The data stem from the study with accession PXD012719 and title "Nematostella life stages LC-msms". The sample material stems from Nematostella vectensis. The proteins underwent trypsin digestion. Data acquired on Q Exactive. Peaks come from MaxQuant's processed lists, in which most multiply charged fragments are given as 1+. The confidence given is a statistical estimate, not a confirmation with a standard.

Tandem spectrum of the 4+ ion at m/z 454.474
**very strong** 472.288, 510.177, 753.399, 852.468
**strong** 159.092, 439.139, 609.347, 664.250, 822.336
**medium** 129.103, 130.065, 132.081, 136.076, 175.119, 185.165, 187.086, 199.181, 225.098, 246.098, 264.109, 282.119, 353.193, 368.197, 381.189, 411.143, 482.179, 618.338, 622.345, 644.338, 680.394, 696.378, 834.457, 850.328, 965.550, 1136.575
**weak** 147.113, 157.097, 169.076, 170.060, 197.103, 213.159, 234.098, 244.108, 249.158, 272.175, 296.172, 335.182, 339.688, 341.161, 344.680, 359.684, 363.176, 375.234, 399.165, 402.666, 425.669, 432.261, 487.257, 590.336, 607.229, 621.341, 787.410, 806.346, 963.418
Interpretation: C[Pyro-carbamidomethyl]GTHAPGWIVGSHPSLR
How sure: likely, 70%
What each peak is: 129.10 int VG-CO, 157.10 int VG, 159.09 W immonium, 175.12 y1, 185.17 int IV-CO, 197.10 int SH-CO, 213.16 int IV, 225.10 int SH, 244.11 int GW, 264.11 int GSH-H2O, 282.12 int GSH, 296.17 y5-H2O^2, 339.69 y6-H2O^2, 341.16 int PGW, 363.18 int HAPG, 368.20 y7-H2O^2, 375.23 y3, 381.19 int VGSH, 411.14 a4, 425.67 b8^2, 439.14 b4, 472.29 y4, 482.18 a5, 510.18 b5, 607.23 b6, 609.35 y5, 664.25 b7, 696.38 y6, 753.40 y7, 822.34 a8, 834.46 y8-H2O, 850.33 b8, 852.47 y8, 963.42 b9, 965.55 y9